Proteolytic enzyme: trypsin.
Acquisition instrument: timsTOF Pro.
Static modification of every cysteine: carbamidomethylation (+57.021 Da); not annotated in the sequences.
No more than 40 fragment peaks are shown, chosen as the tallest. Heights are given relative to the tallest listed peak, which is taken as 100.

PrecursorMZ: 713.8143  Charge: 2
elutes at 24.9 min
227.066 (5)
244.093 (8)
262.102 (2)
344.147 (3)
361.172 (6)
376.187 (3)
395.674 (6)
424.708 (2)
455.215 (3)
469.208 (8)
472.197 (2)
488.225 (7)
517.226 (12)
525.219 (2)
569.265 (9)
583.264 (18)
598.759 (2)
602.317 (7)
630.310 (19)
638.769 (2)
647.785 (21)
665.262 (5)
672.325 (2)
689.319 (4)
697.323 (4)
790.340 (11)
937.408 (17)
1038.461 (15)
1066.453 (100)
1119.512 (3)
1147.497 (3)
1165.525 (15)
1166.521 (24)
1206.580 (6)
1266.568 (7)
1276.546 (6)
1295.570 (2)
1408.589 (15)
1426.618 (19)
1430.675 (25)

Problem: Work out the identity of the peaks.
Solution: y2-H2O (244.093); y2 (262.102); y3-NH3 (344.147); y3 (361.172); internal-FEV (376.187); b7^2 (395.674); b8^2 (469.208); b5 (517.226); b9-NH3^2 (525.219); b10^2 (583.264); a6 (602.317); b6 (630.310); b11^2 (647.785); b7 (790.340); b8 (937.408); a9 (1038.461); b9 (1066.453); b10 (1165.525); b11-H2O (1276.546); p (1426.618)

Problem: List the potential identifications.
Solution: GGQHHICFEVEN
Reliability: very strong
Other possibilities: nothing close

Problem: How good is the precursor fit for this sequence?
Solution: The deviation from the calculated m/z of 713.8121 is +3.2 ppm.

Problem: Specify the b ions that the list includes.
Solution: b5, b6, b7, b8, b9, b10 and b11.

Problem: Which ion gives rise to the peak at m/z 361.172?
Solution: The signal at m/z 361.172 corresponds to y3, namely the last 3 residues (VEN), charge 1+.

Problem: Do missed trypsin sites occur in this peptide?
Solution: None were missed.